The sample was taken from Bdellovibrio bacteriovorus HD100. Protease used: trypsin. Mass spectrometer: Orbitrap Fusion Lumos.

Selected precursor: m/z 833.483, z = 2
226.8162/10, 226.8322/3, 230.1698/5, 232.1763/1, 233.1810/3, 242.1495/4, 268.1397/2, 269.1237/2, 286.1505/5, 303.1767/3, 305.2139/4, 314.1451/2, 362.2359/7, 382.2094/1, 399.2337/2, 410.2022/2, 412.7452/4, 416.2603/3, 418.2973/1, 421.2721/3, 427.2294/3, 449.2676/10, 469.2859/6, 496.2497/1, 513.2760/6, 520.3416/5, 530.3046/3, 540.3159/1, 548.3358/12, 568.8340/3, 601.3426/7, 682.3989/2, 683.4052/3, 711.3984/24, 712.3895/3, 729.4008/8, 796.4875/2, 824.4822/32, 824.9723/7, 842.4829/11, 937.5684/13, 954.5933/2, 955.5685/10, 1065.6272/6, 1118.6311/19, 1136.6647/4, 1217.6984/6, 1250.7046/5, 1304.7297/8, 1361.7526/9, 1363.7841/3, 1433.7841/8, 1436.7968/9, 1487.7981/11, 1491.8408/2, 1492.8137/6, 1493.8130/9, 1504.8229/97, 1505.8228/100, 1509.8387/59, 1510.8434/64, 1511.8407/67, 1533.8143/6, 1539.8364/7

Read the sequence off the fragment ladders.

The precursor sits at m/z 833.483 with charge 2+, so the neutral mass is 1664.951 Da.

The y ladder begins at 19.018 (water plus a proton) and is read from the C-terminus:
y2 303.1767: +284.1589 = a gap that could be Q + R
y3 416.2603: +113.0836 = L/I
y4 530.3046: +114.0443 = N
y5 601.3426: +71.0380 = A
y6 729.4008: +128.0582 = Q
y7 842.4829: +113.0821 = L/I
y8 955.5685: +113.0856 = L/I
y9 1118.6311: +163.0626 = Y
y10 1217.6984: +99.0673 = V
y11 1304.7297: +87.0313 = S
The gap from the last y ion to the whole peptide (MH+) is 361.23, which corresponds to G with the terminal +304.21

Take a proton (1.007) as the start and read the b series from the N-terminus:
b1 362.2359: +361.2286 = G with the terminal +304.21
b2 449.2676: +87.0317 = S
b3 548.3358: +99.0682 = V
b4 711.3984: +163.0626 = Y
b5 824.4822: +113.0838 = L/I
b6 937.5684: +113.0862 = L/I
b7 1065.6272: +128.0588 = Q
b8 1136.6647: +71.0375 = A
b9 1250.7046: +114.0399 = N
b10 1363.7841: +113.0795 = L/I
b11 1491.8408: +128.0567 = Q
MH+ minus water minus the last b ion: 156.11 = R

Calculated mass 1664.953 Da; matched peptide (+304.21)-GSVYLLQANIQR. Caveat: nothing in these steps tells L from I.

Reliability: 99%
Interpreted peaks: {"286.1505": "y2-NH3", "303.1767": "y2", "305.2139": "cleaved tag", "314.1451": "int QAN", "362.2359": "b1", "399.2337": "y3-NH3", "416.2603": "y3", "421.2721": "a2", "427.2294": "int LQAN", "449.2676": "b2", "513.2760": "y4-NH3", "520.3416": "a3", "530.3046": "y4", "548.3358": "b3", "601.3426": "y5", "683.4052": "a4", "711.3984": "b4", "729.4008": "y6", "796.4875": "a5", "824.4822": "b5", "824.9723": "precursor-NH3++", "842.4829": "y7", "937.5684": "b6", "955.5685": "y8", "1065.6272": "b7", "1118.6311": "y9", "1136.6647": "b8", "1217.6984": "y10", "1250.7046": "b9", "1304.7297": "y11", "1363.7841": "b10", "1491.8408": "b11"}